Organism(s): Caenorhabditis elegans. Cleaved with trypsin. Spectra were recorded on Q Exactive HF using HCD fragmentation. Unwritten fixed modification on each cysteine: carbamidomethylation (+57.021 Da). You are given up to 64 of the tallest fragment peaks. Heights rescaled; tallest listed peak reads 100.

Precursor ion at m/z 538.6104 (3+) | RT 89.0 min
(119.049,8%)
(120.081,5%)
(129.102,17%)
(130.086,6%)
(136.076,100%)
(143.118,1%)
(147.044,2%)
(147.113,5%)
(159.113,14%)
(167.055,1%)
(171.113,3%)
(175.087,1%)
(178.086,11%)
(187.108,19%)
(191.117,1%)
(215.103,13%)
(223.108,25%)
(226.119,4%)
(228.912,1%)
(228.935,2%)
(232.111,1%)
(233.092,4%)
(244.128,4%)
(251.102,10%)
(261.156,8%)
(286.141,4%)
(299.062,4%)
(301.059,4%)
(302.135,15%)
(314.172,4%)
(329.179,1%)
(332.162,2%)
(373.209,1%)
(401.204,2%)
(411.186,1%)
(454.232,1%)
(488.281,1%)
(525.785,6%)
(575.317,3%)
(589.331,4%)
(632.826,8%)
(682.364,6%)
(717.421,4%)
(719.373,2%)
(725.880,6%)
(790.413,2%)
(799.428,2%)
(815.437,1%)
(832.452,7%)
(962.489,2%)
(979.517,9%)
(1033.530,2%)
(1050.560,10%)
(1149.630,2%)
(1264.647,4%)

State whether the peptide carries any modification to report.
No, none to report.

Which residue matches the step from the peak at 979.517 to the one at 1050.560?
The difference is 71.043, which corresponds to alanine (A), residue mass 71.037.

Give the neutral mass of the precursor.
1612.809 Da, obtained as 3 × (m/z − 1.00728).

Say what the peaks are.
y1 +K (147.113) | y2 +N (261.156) | y4 +NI (488.281) | y5 +T (589.331) | y6 +K (717.421) | y7 +D (832.452) | y8 +F (979.517) | y9 +A (1050.560) | y9(2+) (525.785) | y10 +V (1149.630) | y10(2+) (575.317) | y11 +D (1264.647) | y11(2+) (632.826) | y12(2+) +V (682.364) | y13(2+) +S (725.880) | b2 +YS (251.102) | y1-H2O (129.102) | y1-NH3 (130.086) | y2-NH3 (244.128) | y8-NH3 (962.489) | y9-NH3 (1033.530) | b2-H2O (233.092) | b3-H2O (332.162) | a2 (223.108) | int(VA-CO) (143.118) | int(SV-CO) (159.113) | int(VA) (171.113) | int(SV) (187.108) | int(VD) (215.103) | int(DVA) (286.141) | int(SVD) (302.135) | int(VDV) (314.172) | int(SVDV) (401.204) | imm. F (120.081) | imm. Y (136.076)

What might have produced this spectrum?
YSVDVAFDKTNINK (confidence 0.99)